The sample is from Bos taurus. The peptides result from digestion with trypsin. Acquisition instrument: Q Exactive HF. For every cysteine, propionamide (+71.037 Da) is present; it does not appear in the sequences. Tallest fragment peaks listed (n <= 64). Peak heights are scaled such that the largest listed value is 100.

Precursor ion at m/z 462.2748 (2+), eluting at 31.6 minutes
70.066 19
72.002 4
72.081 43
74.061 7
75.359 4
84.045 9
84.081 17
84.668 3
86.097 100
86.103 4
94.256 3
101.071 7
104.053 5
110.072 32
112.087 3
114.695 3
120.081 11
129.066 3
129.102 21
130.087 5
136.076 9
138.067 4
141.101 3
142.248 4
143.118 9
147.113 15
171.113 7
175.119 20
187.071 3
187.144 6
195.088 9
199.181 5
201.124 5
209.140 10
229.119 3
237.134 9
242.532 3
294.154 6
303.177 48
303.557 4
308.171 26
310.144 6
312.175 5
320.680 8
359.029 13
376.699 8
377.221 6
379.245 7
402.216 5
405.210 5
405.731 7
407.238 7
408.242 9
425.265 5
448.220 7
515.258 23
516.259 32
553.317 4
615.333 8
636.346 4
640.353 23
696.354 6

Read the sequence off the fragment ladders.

In neutral form, the 2+ precursor at m/z 462.2748 has a mass of 922.535 Da.

y series, read from the C-terminus, starting from water plus a proton (19.018):
y1 175.119: +156.101 = R
y2 312.175: +137.056 = H
y3 425.265: +113.090 = L/I
y4 553.317: +128.052 = Q
y5 640.353: +87.036 = S
Beyond the last y ion, up to the whole peptide (MH+): 283.19 = a gap (residues unknown)

Putting the steps together: (283.19 Da)SQLHR. This is not a full sequence. Read L as L or I.

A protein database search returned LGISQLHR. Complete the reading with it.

283.19 Da is LGI, whose residues add up to 283.190.
Its calculated mass is 922.535 Da, and the precursor gives 922.535.

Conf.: 99%
Annotation: L/I immonium at 86.10 | H immonium at 110.07 | y5 at 640.35 | y1 at 175.12 | a2 at 143.12 | Q-NH3 immonium at 84.05 | y5²⁺ at 320.68 | Q immonium at 101.07 | b2 at 171.11 | y7²⁺ at 405.73 | y6²⁺ at 377.22 | y3 at 425.27 | y2 at 312.18 | y4 at 553.32 | R-NH3 immonium at 112.09